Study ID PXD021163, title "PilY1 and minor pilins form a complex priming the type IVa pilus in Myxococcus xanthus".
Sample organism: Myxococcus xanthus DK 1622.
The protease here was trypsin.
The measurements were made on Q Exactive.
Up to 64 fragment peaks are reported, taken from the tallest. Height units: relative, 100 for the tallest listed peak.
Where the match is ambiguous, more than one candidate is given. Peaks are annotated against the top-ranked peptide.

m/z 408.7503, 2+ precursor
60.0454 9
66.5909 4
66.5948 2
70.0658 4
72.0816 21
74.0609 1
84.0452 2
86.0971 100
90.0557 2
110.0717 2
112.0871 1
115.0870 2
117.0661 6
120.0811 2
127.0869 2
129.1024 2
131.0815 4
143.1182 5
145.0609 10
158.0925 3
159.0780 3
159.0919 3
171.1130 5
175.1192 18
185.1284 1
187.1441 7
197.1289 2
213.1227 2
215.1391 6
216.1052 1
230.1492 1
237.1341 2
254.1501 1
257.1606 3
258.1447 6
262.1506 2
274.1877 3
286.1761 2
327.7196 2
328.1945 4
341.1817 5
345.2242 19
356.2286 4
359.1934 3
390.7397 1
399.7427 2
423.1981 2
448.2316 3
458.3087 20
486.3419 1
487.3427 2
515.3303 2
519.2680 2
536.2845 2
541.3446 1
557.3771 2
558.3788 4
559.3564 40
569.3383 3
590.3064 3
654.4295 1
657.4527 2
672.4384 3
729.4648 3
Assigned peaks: 175.12 (y1); 274.19 (y2); 345.22 (y3); 458.31 (y4); 559.36 (y5); 672.44 (y6); 729.46 (y7); 145.06 (b2); 258.14 (b3); 359.19 (b4); 158.09 (y1-NH3); 257.16 (y2-NH3); 328.19 (y3-NH3); 541.34 (y5-H2O); 654.43 (y6-H2O); 327.72 (y6-H2O 2+); 356.23 (y7-H2O 2+); 341.18 (b4-H2O); 60.05 (a1); 117.07 (a2); 230.15 (a3); 399.74 (precursor-H2O 2+); 143.12 (internal GL-CO); 171.11 (internal GL); 185.13 (internal IA); 187.14 (internal LT-CO); 197.13 (internal LT-H2O); 215.14 (internal LT); 286.18 (internal TIA); 72.08 (imm. V); 74.06 (imm. T); 86.10 (imm. L/I); 112.09 (imm. R-NH3)
Assignment: SGLTIAVR
Conf.: near certain
Elemental formula: C35H65N11O11
Calculated monoisotopic mass: 815.4865 Da
Cleavages seen: 7 of 7
From protein: acyl-CoA oxidase (MXAN_6432, Q1CYG7)
Protein positions: 334-341
Observed mass: 815.486 Da